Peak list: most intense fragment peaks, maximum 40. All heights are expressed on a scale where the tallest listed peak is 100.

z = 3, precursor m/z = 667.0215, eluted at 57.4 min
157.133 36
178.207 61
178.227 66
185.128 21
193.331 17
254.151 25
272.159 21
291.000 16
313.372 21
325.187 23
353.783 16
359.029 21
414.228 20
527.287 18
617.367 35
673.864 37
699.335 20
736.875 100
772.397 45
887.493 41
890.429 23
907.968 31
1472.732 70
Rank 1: LASALAPSIYEHEDIK(+114.04)K
ID confidence: 0.85
Runners-up: another sequence or form (confidence 0.15)
Mods: a diglycine remnant of ubiquitin on K16
Elemental formula: C89H143N23O29
Calculated mass: 1998.0422 Da
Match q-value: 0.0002
Measured neutral mass: 1998.043 Da
Stretches of unproven order: L1-A2, A4-L5, P7-E13, D14-K17
Peak labels:
617.367 → y_4
1472.732 → y_11
736.875 → y_11 2+
772.397 → y_12 2+
907.968 → y_15 2+
185.128 → b_2
272.159 → b_3
254.151 → b_3-H2O
325.187 → b_4-H2O
157.133 → a_2

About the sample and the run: The sample comes from Homo sapiens. Experimental condition: strain: HEK293T; material: cells; genotype: mysterin RING finger and RZ finger mutant (H4014N/H4509A) overexpression; extract: K-ε-GG ubiquitin remnant peptide enrichment. enzyme=trypsin. Instrument: Orbitrap Fusion Lumos (fragmentation by HCD).